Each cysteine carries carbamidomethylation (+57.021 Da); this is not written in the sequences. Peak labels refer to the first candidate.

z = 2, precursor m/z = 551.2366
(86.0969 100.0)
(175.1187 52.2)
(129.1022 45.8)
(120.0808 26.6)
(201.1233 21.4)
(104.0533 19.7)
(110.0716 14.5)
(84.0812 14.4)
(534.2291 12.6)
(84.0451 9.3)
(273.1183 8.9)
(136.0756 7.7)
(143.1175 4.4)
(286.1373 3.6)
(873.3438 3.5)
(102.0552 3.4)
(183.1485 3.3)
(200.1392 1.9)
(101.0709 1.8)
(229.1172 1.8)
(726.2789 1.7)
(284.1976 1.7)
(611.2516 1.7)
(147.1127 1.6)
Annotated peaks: 86.0969 imm(L/I) | 102.0552 imm(E) | 120.0808 imm(F) | 175.1187 y1+ | 201.1233 a2+ | 229.1172 b2+ | 611.2516 y4+ | 726.2789 y5+ | 873.3438 y6+
Sequence: DLFDFCER
Reliability: high
Precursor mass error: -1.0 ppm | Matched intensity: 58% | Cleavages seen: 4 of 7 | Protein's organism: Pseudomonas putida | Observed mass: 1100.459 Da | Residues the ladder does not order: D1-L2, F5-E7

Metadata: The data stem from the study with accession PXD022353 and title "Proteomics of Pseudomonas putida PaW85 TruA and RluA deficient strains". The analysed material came from Pseudomonas putida KT2440. The sample: strain: PaW85 (KT2440 isogenic); material: whole cells; genotype: truA deletion; medium: M9 glucose + casamino acids; time: mid-log phase. The digesting enzyme was trypsin. Spectra from LTQ Orbitrap XL.